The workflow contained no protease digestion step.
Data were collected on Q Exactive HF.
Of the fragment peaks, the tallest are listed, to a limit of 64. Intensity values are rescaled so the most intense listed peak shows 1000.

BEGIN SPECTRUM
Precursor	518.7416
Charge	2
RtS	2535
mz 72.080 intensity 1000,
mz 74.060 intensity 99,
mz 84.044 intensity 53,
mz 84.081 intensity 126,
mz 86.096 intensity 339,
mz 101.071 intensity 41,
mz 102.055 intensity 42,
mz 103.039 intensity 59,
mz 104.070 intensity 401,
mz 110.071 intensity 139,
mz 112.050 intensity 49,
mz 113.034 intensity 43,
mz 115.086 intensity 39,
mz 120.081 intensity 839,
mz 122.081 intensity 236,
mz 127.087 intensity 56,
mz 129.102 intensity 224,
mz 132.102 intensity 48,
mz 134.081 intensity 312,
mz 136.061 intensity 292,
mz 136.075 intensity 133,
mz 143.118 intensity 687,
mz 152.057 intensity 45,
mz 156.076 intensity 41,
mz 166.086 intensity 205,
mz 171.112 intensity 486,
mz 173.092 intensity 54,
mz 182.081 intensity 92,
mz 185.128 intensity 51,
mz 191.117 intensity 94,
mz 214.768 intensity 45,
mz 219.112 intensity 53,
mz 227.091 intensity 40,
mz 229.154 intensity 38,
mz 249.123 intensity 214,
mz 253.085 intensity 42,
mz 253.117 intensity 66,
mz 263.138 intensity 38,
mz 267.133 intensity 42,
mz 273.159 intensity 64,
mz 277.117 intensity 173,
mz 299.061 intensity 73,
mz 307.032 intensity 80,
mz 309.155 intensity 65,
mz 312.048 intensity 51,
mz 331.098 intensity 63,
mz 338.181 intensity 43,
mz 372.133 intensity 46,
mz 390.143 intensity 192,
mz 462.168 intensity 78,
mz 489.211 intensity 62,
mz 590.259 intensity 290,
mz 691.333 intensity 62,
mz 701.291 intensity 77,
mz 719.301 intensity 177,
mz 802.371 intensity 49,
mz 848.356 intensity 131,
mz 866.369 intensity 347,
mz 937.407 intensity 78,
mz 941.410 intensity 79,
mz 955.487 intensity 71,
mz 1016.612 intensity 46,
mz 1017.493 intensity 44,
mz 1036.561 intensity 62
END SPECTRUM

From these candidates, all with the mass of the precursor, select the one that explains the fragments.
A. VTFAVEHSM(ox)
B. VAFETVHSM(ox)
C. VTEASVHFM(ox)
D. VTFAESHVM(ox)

B; VAFETVHSM(ox). The number of matched b and y ions is 3 for A, 8 for B, 1 for C and 2 for D.

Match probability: 99%
Peak annotations:
72.080  V immonium
74.060  T immonium
84.044  E-H2O immonium
102.055  E immonium
110.071  H immonium
120.081  F immonium
143.118  a2+
171.112  b2+
191.117  int(AF-CO)
219.112  int(AF)
249.123  int(FE-CO)
253.085  y2+
277.117  int(FE)
338.181  int(TVH)
372.133  y3-H2O+
390.143  y3+
489.211  y4+
590.259  y5+
701.291  y6-H2O+
719.301  y6+
802.371  y7-CH4SO+
848.356  y7-H2O+
866.369  y7+
937.407  y8+